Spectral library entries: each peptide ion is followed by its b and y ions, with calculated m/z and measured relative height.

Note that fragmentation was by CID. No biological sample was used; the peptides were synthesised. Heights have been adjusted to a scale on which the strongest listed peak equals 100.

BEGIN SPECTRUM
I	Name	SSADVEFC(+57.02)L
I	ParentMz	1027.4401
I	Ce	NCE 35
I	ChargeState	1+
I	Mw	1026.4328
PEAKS
292.133=3 <y2>;
361.135=4 <b4>;
439.201=18 <y3>;
460.204=8 <b5>;
568.244=22 <y4>;
589.246=34 <b6>;
667.312=10 <y5>;
736.315=89 <b7>;
782.339=7 <y6>;
853.376=9 <y7>;
896.345=100 <b8>
END SPECTRUM

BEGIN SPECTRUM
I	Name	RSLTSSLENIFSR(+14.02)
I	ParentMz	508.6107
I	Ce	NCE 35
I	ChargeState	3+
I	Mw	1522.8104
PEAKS
189.135=3 <y1>;
244.140=1 <b2>;
268.663=1 <y4++>;
276.167=10 <y2>;
325.685=4 <y5++>;
357.224=2 <b3>;
373.214=25 <b7++>;
390.206=5 <y6++>;
423.235=84 <y3>;
437.735=20 <b8++>;
446.748=4 <y7++>;
458.272=3 <b4>;
490.264=24 <y8++>;
494.757=19 <b9++>;
533.780=5 <y9++>;
536.319=8 <y4>;
545.304=2 <b5>;
551.299=100 <b10++>;
624.833=8 <b11++>;
632.336=10 <b6>;
650.362=15 <y5>;
668.349=5 <b12++>;
745.420=8 <b7>;
779.405=8 <y6>;
874.463=5 <b8>;
988.506=7 <b9>
END SPECTRUM

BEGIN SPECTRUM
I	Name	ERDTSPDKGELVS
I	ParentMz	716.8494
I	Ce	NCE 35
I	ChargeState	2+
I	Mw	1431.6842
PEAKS
286.151=8 <b2>;
318.202=2 <y3>;
401.178=13 <b3>;
422.724=1 <y8++>;
447.245=2 <y4>;
465.220=6 <b8++>;
493.731=6 <b9++>;
502.226=12 <b4>;
504.266=2 <y5>;
516.764=2 <y10++>;
558.252=29 <b10++>;
574.278=2 <y11++>;
589.258=74 <b5>;
614.794=30 <b11++>;
632.361=32 <y6>;
652.328=16 <y12++>;
664.328=100 <b12++>;
686.310=8 <b6>;
747.388=1 <y7>;
801.337=50 <b7>;
844.441=10 <y8>;
929.432=30 <b8>;
931.473=3 <y9>;
986.454=5 <b9>;
1032.521=8 <y10>;
1115.496=10 <b10>;
1147.548=3 <y11>;
1228.580=2 <b11>
END SPECTRUM

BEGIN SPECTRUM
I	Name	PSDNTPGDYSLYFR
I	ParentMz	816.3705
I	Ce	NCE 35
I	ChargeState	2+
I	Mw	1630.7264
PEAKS
300.119=5 <b3>;
322.187=2 <y2>;
414.162=4 <b4>;
485.251=6 <y3>;
515.210=14 <b5>;
559.269=3 <y9++>;
598.335=5 <y4>;
609.793=2 <y10++>;
612.262=2 <b6>;
666.815=4 <y11++>;
669.284=4 <b7>;
685.367=14 <y5>;
724.328=4 <y12++>;
767.844=15 <y13++>;
784.311=43 <b8>;
848.430=23 <y6>;
947.374=6 <b9>;
963.457=4 <y7>;
1020.479=6 <y8>;
1034.406=2 <b10>;
1117.531=100 <y9>;
1147.490=3 <b11>;
1218.579=8 <y10>;
1332.622=3 <y11>;
1447.649=4 <y12>;
1457.622=3 <b13>;
1534.681=2 <y13>
END SPECTRUM

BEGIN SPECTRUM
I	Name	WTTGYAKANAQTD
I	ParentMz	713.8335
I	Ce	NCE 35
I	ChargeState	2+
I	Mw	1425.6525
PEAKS
235.092=27 <y2>;
288.134=24 <b2>;
363.151=14 <y3>;
389.182=5 <b3>;
409.704=11 <y8++>;
434.188=8 <y4>;
440.222=5 <b8++>;
446.203=8 <b4>;
491.235=3 <y9++>;
497.243=11 <b9++>;
519.746=5 <y10++>;
532.762=5 <b10++>;
548.231=16 <y5>;
570.270=24 <y11++>;
596.791=54 <b11++>;
609.267=35 <b5>;
619.268=24 <y6>;
620.794=22 <y12++>;
647.315=84 <b12++>;
680.304=27 <b6>;
747.363=49 <y7>;
808.399=19 <b7>;
818.400=78 <y8>;
879.436=30 <b8>;
981.464=35 <y9>;
993.479=43 <b9>;
1038.485=35 <y10>;
1064.516=46 <b10>;
1139.533=100 <y11>;
1192.575=81 <b11>;
1240.580=5 <y12>
END SPECTRUM

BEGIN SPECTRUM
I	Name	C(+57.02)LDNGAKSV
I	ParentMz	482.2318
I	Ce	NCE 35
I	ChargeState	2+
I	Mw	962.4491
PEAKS
205.118=39 <y2>;
274.122=30 <b2>;
333.213=22 <y3>;
345.674=4 <y7++>;
380.176=9 <b7++>;
389.149=30 <b3>;
402.217=13 <y8++>;
404.250=13 <y4>;
423.692=96 <b8++>;
461.272=22 <y5>;
503.192=4 <b4>;
560.213=4 <b5>;
575.315=26 <y6>;
631.250=26 <b6>;
690.342=100 <y7>;
759.345=48 <b7>;
846.377=22 <b8>
END SPECTRUM

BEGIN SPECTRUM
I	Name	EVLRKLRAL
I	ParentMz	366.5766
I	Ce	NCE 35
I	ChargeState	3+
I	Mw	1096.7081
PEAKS
378.764=33 <y6++>;
435.306=100 <y7++>;
483.814=33 <b8++>;
600.419=33 <y5>
END SPECTRUM